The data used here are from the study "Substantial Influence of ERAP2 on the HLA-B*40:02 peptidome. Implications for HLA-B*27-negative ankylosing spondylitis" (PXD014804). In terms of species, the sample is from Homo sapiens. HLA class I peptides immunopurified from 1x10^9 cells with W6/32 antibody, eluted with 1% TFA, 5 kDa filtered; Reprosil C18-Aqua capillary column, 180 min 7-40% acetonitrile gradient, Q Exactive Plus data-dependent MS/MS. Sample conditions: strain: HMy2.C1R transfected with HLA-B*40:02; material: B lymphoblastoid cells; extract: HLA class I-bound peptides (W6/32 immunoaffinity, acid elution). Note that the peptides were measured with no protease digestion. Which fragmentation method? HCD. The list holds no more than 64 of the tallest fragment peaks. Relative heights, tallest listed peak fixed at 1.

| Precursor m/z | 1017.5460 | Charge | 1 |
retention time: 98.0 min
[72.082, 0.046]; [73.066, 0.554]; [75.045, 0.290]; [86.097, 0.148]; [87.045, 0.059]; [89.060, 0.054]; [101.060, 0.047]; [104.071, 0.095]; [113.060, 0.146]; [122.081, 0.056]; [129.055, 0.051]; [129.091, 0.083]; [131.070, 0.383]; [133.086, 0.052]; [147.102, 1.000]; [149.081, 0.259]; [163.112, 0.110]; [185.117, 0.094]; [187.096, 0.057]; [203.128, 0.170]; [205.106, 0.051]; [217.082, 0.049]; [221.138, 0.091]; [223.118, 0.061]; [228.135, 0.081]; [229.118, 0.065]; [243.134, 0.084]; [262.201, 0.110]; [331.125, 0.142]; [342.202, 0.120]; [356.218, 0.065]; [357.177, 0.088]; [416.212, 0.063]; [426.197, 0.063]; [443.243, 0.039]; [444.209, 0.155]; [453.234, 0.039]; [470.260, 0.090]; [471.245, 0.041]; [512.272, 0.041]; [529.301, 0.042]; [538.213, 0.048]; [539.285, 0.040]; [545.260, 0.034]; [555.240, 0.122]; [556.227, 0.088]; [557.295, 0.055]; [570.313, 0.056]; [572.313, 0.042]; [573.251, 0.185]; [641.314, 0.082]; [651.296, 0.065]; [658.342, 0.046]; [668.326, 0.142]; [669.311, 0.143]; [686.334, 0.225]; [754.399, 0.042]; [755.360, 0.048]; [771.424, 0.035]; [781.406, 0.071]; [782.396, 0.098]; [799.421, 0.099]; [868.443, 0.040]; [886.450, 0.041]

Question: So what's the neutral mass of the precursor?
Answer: Evaluating 1 × (m/z − 1.00728) gives 1016.539 Da.

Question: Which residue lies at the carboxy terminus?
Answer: Leucine or isoleucine, symbol L/I.

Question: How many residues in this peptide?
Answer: Length: 9 residues.

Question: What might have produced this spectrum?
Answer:
- SENLELLSL, 0.99

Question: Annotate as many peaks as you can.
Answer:
86.10  imm. L/I
217.08  b2
331.13  b3
356.22  internal LEL
357.18  internal ENL
416.21  a4
426.20  b4-H2O
444.21  b4
470.26  internal NLEL
545.26  a5
555.24  b5-H2O
556.23  b5-NH3
573.25  b5
658.34  a6
668.33  b6-H2O
669.31  b6-NH3
686.33  b6
771.42  a7
781.41  b7-H2O
782.40  b7-NH3
799.42  b7
868.44  b8-H2O
886.45  b8

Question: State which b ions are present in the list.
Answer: b2, b3, b4, b5, b6, b7 and b8.

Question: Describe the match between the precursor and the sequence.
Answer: The error is -0.3 ppm relative to the theoretical m/z of 1017.5463.

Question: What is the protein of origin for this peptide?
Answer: Hyccin (HYCC1, Q9BYI3), residues 415 to 423.

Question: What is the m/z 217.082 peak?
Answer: The peak at m/z 217.082 comes from b2, that is, the first 2 residues (SE), charge 1+.